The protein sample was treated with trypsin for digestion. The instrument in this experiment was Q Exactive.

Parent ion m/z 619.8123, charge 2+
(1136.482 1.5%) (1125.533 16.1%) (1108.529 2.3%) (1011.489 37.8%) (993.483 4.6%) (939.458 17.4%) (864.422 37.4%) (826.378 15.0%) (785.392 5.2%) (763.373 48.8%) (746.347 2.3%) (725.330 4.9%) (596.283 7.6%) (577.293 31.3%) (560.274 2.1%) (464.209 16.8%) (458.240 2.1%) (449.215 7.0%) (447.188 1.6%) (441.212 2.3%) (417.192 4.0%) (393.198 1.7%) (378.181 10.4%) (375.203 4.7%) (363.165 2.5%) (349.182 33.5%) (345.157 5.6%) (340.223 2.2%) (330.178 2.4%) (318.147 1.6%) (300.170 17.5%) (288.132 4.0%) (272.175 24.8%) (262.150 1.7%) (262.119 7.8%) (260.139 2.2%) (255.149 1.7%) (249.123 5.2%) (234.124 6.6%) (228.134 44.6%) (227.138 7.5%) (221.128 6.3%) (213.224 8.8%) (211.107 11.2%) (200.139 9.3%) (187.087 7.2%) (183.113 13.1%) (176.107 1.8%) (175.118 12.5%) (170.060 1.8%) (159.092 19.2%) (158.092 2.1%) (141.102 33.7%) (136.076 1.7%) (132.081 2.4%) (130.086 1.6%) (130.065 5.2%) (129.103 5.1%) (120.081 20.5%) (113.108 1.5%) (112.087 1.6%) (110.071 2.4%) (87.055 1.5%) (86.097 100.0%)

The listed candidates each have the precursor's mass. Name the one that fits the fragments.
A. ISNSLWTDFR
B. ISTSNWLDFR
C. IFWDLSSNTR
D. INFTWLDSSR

Answer D: INFTWLDSSR. Series b and y, matched ions: 2 for A, 2 for B, 2 for C and 11 for D.

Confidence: 99%
Matched peaks: y1+ at 175.118 | y2+ at 262.150 | y3+ at 349.182 | y4+ at 464.209 | y5+ at 577.293 | y6+ at 763.373 | y7+ at 864.422 | y8+ at 1011.489 | y9+ at 1125.533 | b2+ at 228.134 | b3+ at 375.203 | y1-NH3+ at 158.092 | y4-NH3+ at 447.188 | y6-NH3+ at 746.347 | y8-H2O+ at 993.483 | b2-NH3+ at 211.107 | b4-H2O+ at 458.240 | a2+ at 200.139 | internal FT-CO at 221.128 | internal NF-CO at 234.124 | internal FT at 249.123 | internal TW-CO at 260.139 | internal NF at 262.119 | internal TW at 288.132 | internal NFT-H2O at 345.157 | internal NFT at 363.165 | imm L/I at 86.097 | imm N at 87.055 | imm R-NH3 at 112.087 | imm F at 120.081 | imm W at 159.092
Likely co-fragmented peptide: IWLTEFAC(+57.02)AK (2+, m/z 619.81): b2+ at 300.170 | y3+ at 378.181 | y4+ at 449.215 | y5+ at 596.283 | y6+ at 725.330 | y7+ at 826.378 | y8+ at 939.458